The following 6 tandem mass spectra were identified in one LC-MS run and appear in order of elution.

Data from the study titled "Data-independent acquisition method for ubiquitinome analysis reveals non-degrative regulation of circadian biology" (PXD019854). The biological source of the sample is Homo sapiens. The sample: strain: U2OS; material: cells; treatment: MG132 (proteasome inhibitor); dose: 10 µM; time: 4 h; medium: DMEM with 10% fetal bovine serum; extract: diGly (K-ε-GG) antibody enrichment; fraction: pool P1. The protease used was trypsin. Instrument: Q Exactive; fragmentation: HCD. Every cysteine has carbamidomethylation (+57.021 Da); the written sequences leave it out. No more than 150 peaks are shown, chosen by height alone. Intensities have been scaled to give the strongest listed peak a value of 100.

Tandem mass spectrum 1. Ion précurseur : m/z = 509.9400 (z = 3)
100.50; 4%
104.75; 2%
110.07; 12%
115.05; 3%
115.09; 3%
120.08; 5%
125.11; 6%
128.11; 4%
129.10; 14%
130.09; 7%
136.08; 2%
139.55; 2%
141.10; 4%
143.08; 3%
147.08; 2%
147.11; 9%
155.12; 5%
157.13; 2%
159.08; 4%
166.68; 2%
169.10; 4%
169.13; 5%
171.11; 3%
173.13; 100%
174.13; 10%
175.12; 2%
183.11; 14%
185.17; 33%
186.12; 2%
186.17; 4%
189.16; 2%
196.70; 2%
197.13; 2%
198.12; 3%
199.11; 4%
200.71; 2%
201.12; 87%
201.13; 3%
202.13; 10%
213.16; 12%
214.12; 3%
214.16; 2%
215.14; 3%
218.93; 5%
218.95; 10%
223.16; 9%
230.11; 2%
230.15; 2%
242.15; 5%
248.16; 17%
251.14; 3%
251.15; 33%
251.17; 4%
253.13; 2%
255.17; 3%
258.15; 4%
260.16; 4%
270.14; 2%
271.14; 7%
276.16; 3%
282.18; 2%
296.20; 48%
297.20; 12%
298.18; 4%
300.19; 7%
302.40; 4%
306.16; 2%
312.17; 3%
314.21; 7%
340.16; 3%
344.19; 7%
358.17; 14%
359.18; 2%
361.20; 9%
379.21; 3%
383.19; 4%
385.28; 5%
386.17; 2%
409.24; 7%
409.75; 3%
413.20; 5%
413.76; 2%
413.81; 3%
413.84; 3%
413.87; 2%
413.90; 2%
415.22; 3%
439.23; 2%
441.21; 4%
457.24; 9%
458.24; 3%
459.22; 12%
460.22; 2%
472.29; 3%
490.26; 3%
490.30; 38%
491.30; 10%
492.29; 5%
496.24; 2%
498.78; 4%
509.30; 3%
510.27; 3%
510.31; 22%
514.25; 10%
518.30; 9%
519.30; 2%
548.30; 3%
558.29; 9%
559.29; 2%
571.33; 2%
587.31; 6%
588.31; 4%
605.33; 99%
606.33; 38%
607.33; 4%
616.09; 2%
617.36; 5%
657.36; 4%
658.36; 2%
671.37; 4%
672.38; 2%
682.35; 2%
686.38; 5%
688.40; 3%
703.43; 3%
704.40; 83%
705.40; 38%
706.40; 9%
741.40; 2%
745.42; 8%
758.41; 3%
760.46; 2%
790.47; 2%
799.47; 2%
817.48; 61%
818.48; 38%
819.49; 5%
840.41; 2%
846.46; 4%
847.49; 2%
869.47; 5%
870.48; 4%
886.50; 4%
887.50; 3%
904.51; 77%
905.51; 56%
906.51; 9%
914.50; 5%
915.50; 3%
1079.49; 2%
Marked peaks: 147.11 is y1; 276.16 is y2; 518.30 is y3; 617.36 is y4; 688.40 is y5; 745.42 is y6; 846.46 is y7; 199.11 is b2; 298.18 is b3; 514.25 is b5; 682.35 is b7; 840.41 is b9; 129.10 is y1-H2O; 130.09 is y1-NH3; 258.15 is y2-H2O; 251.14 is y3-NH3^2; 671.37 is y5-NH3; 415.22 is y7-NH3^2; 498.78 is y9-H2O^2; 496.24 is b5-H2O; 171.11 is a2; 519.30 is y3 M+1; 672.38 is y5-NH3 M+1
Call: TPVTDPATGAVK(gg)EK [probable, 90%]
PTMs: a diglycine remnant of ubiquitin on K12
Share of listed intensity explained: 8%
Backbone bonds with an ion: 10 of 13

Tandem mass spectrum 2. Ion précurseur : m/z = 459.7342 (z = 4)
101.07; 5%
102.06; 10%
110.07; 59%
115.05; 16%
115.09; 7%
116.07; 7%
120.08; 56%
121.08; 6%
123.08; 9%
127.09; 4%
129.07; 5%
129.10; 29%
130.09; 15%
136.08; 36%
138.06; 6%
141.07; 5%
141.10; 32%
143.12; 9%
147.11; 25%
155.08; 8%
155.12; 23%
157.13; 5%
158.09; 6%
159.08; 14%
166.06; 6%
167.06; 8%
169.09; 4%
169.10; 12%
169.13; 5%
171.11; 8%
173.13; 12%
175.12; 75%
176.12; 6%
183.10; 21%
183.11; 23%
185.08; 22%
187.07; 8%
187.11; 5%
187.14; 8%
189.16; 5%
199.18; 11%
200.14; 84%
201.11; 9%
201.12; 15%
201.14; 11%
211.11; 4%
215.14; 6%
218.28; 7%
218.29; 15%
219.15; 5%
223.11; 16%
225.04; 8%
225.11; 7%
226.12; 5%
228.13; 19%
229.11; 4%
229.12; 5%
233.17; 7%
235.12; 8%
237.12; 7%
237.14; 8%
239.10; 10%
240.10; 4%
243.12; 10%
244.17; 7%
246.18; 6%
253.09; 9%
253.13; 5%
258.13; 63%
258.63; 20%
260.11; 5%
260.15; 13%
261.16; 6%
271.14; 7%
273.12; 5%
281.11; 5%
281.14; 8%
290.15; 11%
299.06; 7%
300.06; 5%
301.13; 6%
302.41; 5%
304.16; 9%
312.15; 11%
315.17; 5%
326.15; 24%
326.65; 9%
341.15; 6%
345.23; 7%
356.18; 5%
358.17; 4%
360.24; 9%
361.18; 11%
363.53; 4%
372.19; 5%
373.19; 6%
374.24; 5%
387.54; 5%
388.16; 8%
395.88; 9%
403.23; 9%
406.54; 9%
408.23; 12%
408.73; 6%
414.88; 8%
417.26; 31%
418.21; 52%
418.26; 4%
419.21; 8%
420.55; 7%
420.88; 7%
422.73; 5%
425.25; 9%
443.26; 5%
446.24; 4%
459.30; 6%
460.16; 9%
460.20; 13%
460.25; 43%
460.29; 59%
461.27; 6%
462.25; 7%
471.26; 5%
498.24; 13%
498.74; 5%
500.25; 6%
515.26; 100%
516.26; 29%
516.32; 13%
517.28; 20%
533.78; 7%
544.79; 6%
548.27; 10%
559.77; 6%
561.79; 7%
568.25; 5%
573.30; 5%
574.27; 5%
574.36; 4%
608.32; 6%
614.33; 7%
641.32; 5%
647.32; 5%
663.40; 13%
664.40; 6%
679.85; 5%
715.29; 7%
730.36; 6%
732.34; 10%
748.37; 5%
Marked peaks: 175.12 is y1; 290.15 is y2; 361.18 is y3; 418.21 is y4; 515.26 is y5; 258.13 is y5^2; 614.33 is y6; 372.19 is y7^2; 561.79 is y9^2; 679.85 is y11^2; 228.13 is b2; 315.17 is b3; 158.09 is y1-NH3; 273.12 is y2-NH3; 498.24 is y5-NH3; 211.11 is b2-NH3; 200.14 is a2; 226.12 is internal PGA; 341.15 is internal PGAD; 388.16 is internal SYH; 471.26 is internal K(gg)EV; 608.32 is internal VHK(gg)E; 102.06 is imm(E); 110.07 is imm(H); 136.08 is imm(Y); 176.12 is y1 M+1; 201.14 is a2 M+1; 258.63 is y5^2 M+1; 419.21 is y4 M+1; 516.26 is y5 M+1
Call: NLSYHVHK(gg)EVPGADR [confident, 99%]
PTMs: a diglycine remnant of ubiquitin on K8
Share of listed intensity explained: 36%
Backbone bonds with an ion: 11 of 14

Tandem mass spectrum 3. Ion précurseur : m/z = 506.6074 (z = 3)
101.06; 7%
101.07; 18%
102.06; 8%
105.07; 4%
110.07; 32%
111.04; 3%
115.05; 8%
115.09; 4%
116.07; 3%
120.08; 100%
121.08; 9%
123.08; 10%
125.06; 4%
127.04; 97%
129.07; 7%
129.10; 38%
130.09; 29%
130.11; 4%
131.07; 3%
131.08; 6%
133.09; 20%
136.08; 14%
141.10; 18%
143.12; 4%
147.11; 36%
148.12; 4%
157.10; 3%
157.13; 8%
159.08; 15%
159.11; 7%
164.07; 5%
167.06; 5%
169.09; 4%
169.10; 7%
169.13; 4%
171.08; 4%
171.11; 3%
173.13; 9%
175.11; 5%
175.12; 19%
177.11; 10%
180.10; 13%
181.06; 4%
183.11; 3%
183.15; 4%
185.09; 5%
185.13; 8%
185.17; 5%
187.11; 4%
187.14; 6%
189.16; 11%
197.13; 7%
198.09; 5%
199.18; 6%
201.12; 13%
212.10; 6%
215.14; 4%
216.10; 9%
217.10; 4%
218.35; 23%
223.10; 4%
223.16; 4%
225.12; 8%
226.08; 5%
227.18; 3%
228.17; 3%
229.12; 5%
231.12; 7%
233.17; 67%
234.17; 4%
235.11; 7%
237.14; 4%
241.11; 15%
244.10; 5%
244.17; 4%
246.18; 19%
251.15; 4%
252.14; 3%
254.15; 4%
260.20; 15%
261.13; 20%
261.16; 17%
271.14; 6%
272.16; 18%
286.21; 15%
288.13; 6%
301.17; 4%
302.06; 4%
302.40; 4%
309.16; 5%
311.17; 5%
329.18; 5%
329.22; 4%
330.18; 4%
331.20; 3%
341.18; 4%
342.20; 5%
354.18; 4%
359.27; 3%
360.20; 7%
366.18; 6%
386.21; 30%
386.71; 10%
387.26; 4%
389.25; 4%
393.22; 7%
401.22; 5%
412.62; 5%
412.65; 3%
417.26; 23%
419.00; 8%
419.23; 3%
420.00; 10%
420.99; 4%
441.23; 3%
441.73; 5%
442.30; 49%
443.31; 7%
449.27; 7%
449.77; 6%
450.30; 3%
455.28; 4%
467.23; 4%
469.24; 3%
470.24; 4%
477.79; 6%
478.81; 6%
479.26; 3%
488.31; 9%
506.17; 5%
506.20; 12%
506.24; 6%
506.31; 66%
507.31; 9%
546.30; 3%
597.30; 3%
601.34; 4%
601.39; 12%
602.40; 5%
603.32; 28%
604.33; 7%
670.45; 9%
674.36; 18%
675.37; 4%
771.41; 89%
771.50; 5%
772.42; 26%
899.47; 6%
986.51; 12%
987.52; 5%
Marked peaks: 175.12 is y1; 417.26 is y2; 546.30 is y3; 603.32 is y4; 674.36 is y5; 771.41 is y6; 386.21 is y6^2; 899.47 is y7; 986.51 is y8; 261.16 is b2; 419.23 is b4; 441.23 is y7-H2O^2; 441.73 is y7-NH3^2; 401.22 is b4-H2O; 601.34 is b6-H2O; 233.17 is a2; 254.15 is internal SAL-H2O; 272.16 is internal SAL; 311.17 is internal LSQ-H2O; 329.18 is internal LSQ; 354.18 is internal QPAG; 597.30 is internal PAGEK(gg); 101.07 is imm(Q); 102.06 is imm(E); 120.08 is imm(F); 121.08 is imm(F) M+1; 234.17 is a2 M+1; 386.71 is y6^2 M+1; 604.33 is y4 M+1; 675.37 is y5 M+1; 772.42 is y6 M+1; 987.52 is y8 M+1
Call: LFSALSQPAGEK(gg)R [confident, 99%]
PTMs: a diglycine remnant of ubiquitin on K12
Share of listed intensity explained: 34%
Backbone bonds with an ion: 10 of 12

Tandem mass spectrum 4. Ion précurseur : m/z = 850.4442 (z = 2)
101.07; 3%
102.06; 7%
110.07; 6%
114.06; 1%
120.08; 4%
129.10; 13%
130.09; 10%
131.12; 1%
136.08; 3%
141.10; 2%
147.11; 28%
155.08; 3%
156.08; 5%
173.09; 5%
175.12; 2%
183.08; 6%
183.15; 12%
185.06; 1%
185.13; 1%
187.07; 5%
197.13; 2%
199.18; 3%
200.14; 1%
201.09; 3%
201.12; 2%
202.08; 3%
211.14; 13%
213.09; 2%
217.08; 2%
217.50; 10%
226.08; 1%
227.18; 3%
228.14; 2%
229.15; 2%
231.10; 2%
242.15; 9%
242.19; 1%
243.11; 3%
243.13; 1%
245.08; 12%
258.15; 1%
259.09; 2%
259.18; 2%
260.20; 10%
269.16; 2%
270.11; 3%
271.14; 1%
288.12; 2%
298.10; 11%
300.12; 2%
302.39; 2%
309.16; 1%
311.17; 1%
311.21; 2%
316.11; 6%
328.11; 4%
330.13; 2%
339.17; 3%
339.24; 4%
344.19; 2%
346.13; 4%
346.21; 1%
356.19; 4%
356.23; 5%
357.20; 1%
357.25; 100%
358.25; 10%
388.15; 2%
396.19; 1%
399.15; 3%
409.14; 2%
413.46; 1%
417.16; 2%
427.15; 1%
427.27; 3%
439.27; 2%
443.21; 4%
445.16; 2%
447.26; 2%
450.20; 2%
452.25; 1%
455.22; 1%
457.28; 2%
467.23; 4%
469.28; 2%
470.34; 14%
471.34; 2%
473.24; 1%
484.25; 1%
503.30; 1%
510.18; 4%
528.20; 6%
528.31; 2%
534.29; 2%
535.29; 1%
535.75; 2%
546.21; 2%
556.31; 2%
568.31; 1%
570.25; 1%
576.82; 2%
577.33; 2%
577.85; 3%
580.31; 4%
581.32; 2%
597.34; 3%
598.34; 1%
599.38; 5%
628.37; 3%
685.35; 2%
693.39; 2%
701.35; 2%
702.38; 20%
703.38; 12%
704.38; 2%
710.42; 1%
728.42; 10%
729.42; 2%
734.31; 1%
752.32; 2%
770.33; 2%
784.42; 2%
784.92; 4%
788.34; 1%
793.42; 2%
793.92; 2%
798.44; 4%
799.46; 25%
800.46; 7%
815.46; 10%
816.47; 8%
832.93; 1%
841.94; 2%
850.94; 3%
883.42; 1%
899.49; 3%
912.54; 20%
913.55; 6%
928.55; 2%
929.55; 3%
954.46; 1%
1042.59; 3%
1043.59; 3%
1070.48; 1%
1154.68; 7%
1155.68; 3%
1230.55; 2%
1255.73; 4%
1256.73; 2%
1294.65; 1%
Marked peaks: 147.11 is y1; 260.20 is y2; 357.25 is y3; 470.34 is y4; 599.38 is y5; 728.42 is y6; 799.46 is y7; 912.54 is y8; 1154.68 is y9; 577.85 is y9^2; 1255.73 is y10; 628.37 is y10^2; 201.09 is b2; 316.11 is b3; 445.16 is b4; 546.21 is b5; 788.34 is b6; 1230.55 is b10; 129.10 is y1-H2O; 130.09 is y1-NH3; 242.19 is y2-H2O; 339.24 is y3-H2O; 710.42 is y6-H2O; 183.08 is b2-H2O; 298.10 is b3-H2O; 427.15 is b4-H2O; 528.20 is b5-H2O; 770.33 is b6-H2O; 883.42 is b7-H2O; 954.46 is b8-H2O; 102.06 is a1; 173.09 is a2; 288.12 is a3; 417.16 is a4; 183.15 is internal IP-CO; 185.13 is internal LA; 187.07 is internal AD; 211.14 is internal IP; 213.09 is internal ET-H2O; 217.08 is internal DE-CO; 231.10 is internal ET; 243.13 is internal EI; 245.08 is internal DE; 259.09 is internal EE; 328.11 is internal DET-H2O; 330.13 is internal AEE; 344.19 is internal TK(gg); 346.13 is internal DET; 356.23 is internal K(gg)L; 427.27 is internal K(gg)LA; 439.27 is internal TK(gg)L-H2O; 443.21 is internal LAEE; 455.22 is internal ETK(gg)-H2O; 457.28 is internal TK(gg)L; 473.24 is internal ETK(gg); 528.31 is internal TK(gg)LA; 556.31 is internal K(gg)LAE; 358.25 is y3 M+1; 471.34 is y4 M+1; 729.42 is y6 M+1; 800.46 is y7 M+1; 913.55 is y8 M+1; 1155.68 is y9 M+1; 1256.73 is y10 M+1
Call: EADETK(gg)LAEEIPLK [confident, 99%]
PTMs: a diglycine remnant of ubiquitin on K6
Share of listed intensity explained: 64%
Backbone bonds with an ion: 12 of 13

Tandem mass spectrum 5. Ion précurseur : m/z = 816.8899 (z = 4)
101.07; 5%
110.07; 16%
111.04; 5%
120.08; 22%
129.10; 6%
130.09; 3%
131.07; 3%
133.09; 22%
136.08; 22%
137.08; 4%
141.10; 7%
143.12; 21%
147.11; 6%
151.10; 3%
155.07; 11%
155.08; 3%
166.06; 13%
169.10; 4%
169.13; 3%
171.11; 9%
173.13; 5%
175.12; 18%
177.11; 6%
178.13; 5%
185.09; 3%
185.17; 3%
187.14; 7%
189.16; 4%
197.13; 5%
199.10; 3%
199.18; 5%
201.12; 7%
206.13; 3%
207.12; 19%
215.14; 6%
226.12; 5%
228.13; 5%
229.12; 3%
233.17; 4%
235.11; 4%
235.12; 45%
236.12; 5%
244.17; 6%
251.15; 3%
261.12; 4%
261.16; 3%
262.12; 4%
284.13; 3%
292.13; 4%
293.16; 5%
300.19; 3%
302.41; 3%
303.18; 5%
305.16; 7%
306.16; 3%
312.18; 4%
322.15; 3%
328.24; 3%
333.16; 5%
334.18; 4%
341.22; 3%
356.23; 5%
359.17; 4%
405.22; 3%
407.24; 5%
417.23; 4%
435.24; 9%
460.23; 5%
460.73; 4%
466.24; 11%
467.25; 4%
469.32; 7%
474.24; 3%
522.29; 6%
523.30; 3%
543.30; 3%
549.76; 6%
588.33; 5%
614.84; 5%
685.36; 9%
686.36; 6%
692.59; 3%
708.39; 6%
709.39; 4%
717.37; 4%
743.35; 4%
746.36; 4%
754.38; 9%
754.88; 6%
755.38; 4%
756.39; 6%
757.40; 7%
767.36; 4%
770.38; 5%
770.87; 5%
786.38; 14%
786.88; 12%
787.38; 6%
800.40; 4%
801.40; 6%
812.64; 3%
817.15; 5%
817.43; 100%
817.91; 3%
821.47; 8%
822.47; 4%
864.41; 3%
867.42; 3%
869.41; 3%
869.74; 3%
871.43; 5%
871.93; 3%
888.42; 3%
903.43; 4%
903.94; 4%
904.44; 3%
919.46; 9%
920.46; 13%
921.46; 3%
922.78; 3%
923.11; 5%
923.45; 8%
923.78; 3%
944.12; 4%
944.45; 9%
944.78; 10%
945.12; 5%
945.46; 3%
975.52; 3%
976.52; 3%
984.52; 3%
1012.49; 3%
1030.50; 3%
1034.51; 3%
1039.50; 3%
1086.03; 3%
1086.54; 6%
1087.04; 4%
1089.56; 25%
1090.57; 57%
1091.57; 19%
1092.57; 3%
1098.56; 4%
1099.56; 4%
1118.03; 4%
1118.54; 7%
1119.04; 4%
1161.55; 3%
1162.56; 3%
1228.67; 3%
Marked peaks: 175.12 is y1; 588.33 is y4; 717.37 is y5; 864.41 is y6; 549.76 is y8^2; 786.38 is y12^2; 903.43 is y14^2; 1118.03 is y18^2; 1161.55 is y19^2; 944.12 is y25^3; 201.12 is b2; 435.24 is b4; 757.40 is b8; 1030.50 is b11; 800.40 is y6-CH4SO; 1034.51 is y8-CH4SO; 754.38 is y12-CH4SO^2; 871.43 is y14-CH4SO^2; 1086.03 is y18-CH4SO^2; 417.23 is b4-H2O; 293.16 is b6-H2O^2; 1012.49 is b11-H2O; 173.13 is a2; 407.24 is a4; 812.64 is p-NH3^4; 226.12 is internal PAG; 284.13 is internal PGE; 322.15 is internal SPH; 333.16 is internal FNA; 359.17 is internal PFN; 460.23 is internal PHPAG; 474.24 is internal PYVN; 110.07 is imm(H); 120.08 is imm(F); 136.08 is imm(Y); 137.08 is imm(Y) M+1; 754.88 is y12-CH4SO^2 M+1; 755.38 is y12-CH4SO^2 M+2; 786.88 is y12^2 M+1; 787.38 is y12^2 M+2; 871.93 is y14-CH4SO^2 M+1; 903.94 is y14^2 M+1; 904.44 is y14^2 M+2; 944.45 is y25^3 M+1; 944.78 is y25^3 M+2; 945.12 is y25^3 M+3; 1086.54 is y18-CH4SO^2 M+1; 1087.04 is y18-CH4SO^2 M+2; 1118.54 is y18^2 M+1; 1119.04 is y18^2 M+2
Call: LSPHPAGPGESPFNAPHPYVNPHM(ox)EHYLR [probable, 90%]
PTMs: oxidation on M24
Share of listed intensity explained: 30%
Backbone bonds with an ion: 12 of 28

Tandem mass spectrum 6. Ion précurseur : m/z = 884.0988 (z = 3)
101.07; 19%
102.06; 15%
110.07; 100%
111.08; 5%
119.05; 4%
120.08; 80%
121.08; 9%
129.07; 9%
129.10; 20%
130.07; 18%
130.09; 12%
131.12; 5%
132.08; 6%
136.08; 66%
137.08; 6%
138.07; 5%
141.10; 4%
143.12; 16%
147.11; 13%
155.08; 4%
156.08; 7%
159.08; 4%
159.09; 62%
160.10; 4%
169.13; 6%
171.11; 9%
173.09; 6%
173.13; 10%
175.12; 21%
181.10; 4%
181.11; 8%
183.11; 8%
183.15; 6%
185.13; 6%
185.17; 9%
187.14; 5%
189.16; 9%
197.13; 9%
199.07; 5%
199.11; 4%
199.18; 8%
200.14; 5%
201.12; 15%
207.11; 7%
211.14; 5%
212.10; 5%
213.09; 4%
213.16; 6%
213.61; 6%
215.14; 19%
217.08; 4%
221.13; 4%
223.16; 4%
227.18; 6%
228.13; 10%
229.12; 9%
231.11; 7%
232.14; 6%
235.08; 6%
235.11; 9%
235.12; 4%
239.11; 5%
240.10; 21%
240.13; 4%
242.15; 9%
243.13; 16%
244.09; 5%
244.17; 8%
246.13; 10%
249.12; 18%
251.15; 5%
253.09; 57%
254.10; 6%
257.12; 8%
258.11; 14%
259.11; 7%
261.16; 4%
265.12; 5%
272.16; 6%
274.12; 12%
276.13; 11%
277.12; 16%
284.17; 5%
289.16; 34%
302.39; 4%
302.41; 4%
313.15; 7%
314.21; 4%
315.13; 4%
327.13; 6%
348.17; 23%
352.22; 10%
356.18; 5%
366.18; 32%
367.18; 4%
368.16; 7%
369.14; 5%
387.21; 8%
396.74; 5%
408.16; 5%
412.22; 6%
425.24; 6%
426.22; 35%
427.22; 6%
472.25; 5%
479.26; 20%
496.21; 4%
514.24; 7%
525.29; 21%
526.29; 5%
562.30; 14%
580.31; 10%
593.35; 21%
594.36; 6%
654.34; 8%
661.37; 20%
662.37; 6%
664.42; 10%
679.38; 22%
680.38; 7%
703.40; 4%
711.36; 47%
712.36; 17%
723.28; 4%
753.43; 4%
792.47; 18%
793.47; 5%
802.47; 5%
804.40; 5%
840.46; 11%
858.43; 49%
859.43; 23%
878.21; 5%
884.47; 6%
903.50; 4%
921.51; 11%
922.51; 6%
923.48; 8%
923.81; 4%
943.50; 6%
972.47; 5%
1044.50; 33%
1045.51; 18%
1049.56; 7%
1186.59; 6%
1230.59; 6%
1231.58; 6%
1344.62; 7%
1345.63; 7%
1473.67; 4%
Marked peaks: 175.12 is y1; 232.14 is y2; 289.16 is y3; 426.22 is y4; 213.61 is y4^2; 525.29 is y5; 654.34 is y6; 711.36 is y7; 356.18 is y7^2; 858.43 is y8; 1044.50 is y9; 1230.59 is y10; 1344.62 is y11; 1473.67 is y12; 253.09 is b2; 366.18 is b3; 479.26 is b4; 240.13 is b4^2; 580.31 is b5; 679.38 is b6; 792.47 is b7; 396.74 is b7^2; 921.51 is b8; 1049.56 is b9; 514.24 is y9-NH3^2; 235.08 is b2-H2O; 348.17 is b3-H2O; 562.30 is b5-H2O; 661.37 is b6-H2O; 903.50 is b8-H2O; 173.13 is internal TV-CO; 183.11 is internal TV-H2O; 185.17 is internal VL-CO; 187.14 is internal IT-CO; 197.13 is internal IT-H2O; 199.18 is internal II-CO; 201.12 is internal TV; 213.16 is internal VL; 215.14 is internal IT; 227.18 is internal II; 229.12 is internal DI; 240.10 is internal EQ-H2O; 243.13 is internal LE; 244.09 is internal EN; 257.12 is internal QQ; 258.11 is internal EQ; 314.21 is internal ITV; 101.07 is imm(Q); 102.06 is imm(E); 110.07 is imm(H); 120.08 is imm(F); 159.09 is imm(W); 111.08 is imm(H) M+1; 121.08 is imm(F) M+1; 160.10 is imm(W) M+1; 254.10 is b2 M+1; 367.18 is b3 M+1; 427.22 is y4 M+1; 526.29 is y5 M+1; 662.37 is b6-H2O M+1; 680.38 is b6 M+1; 712.36 is y7 M+1; 793.47 is b7 M+1; 859.43 is y8 M+1; 922.51 is b8 M+1; 1045.51 is y9 M+1; 1345.63 is y11 M+1
Call: HDIITVLEQQENWWFGEVHGGR [confident, 99%]
PTMs: none
Share of listed intensity explained: 63%
Backbone bonds with an ion: 20 of 21